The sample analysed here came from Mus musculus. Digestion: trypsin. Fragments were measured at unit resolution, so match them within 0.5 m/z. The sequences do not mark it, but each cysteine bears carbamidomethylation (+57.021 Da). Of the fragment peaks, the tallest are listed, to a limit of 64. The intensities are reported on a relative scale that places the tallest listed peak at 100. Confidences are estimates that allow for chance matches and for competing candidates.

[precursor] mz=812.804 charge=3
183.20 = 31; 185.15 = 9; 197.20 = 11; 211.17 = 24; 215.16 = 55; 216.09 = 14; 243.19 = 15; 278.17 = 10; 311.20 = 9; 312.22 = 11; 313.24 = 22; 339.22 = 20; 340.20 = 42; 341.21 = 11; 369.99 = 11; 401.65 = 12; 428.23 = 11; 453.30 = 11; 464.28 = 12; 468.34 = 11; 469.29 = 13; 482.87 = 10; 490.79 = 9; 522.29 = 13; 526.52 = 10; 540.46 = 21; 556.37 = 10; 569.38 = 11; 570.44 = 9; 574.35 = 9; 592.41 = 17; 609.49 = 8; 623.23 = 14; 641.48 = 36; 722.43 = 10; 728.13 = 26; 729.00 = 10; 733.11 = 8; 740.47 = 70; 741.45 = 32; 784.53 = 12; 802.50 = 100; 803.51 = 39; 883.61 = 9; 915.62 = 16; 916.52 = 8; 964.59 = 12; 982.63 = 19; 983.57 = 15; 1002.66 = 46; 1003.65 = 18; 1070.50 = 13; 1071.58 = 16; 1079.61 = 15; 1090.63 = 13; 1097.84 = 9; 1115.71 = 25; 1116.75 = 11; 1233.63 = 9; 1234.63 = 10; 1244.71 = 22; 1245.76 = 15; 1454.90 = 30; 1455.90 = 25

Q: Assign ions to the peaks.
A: [(464.28, "y(4)"), (592.41, "y(5)"), (802.50, "y(7)"), (915.62, "y(8)"), (1002.66, "y(9)"), (1115.71, "y(10)"), (1244.71, "y(11)"), (623.23, "y(11)^2+"), (1454.90, "y(13)"), (728.13, "y(13)^2+"), (1097.84, "y(21)^2+"), (243.19, "b(2)"), (340.20, "b(3)"), (278.17, "b(5)^2+"), (883.61, "b(9)"), (982.63, "b(10)"), (1079.61, "b(11)"), (540.46, "b(11)^2+"), (574.35, "y(5)-H2O"), (964.59, "b(10)-H2O"), (215.16, "a(2)"), (312.22, "a(3)"), (784.53, "y(7)-H2O or a(8)"), (803.51, "y(7) 13C"), (916.52, "y(8) 13C"), (983.57, "b(10) 13C"), (1003.65, "y(9) 13C"), (1116.75, "y(10) 13C"), (1245.76, "y(11) 13C"), (1455.90, "y(13) 13C")]

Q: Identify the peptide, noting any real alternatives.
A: EIPSKGVTAVPLEISLPLKETSK
Confidence in the match: 99%

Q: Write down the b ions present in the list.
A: b2, b3, b5, b9, b10 and b11.

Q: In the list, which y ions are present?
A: y4, y5, y7, y8, y9, y10, y11, y13 and y21.

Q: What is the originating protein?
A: Nascent polypeptide-associated complex subunit alpha, muscle-specific form (Naca, P70670), residues 1041 to 1063.